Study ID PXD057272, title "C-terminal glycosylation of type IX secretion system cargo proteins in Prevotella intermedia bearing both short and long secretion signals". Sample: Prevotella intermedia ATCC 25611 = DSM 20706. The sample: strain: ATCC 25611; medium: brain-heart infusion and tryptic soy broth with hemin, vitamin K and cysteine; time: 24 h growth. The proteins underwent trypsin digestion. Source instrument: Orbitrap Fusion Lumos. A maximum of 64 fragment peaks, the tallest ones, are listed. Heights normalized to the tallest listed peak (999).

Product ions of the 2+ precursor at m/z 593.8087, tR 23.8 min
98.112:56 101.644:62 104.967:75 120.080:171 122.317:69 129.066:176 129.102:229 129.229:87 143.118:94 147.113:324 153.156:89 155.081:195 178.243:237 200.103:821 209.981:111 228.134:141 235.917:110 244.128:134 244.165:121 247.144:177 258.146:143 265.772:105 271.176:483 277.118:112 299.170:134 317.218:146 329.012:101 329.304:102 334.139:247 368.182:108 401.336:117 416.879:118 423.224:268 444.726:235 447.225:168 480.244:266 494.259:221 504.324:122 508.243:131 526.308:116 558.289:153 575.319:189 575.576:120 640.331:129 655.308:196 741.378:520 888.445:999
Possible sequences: {"AGAVFTDKYSK": "high"}
PTMs: none
Calculated mass: 1185.6030 Da
Backbone bonds with an ion: 7 of 10
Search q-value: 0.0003
Ion assignments: 120.080 -> imm. F, 129.066 -> b2, 129.102 -> y1-18, 147.113 -> y1, 200.103 -> b3, 228.134 -> internal GAV, 244.128 -> internal DK, 247.144 -> internal VF, 271.176 -> a4, 299.170 -> b4, 444.726 -> y7^2+, 494.259 -> y8^2+, 508.243 -> internal TDKY, 558.289 -> y10^2+, 640.331 -> y5, 741.378 -> y6, 888.445 -> y7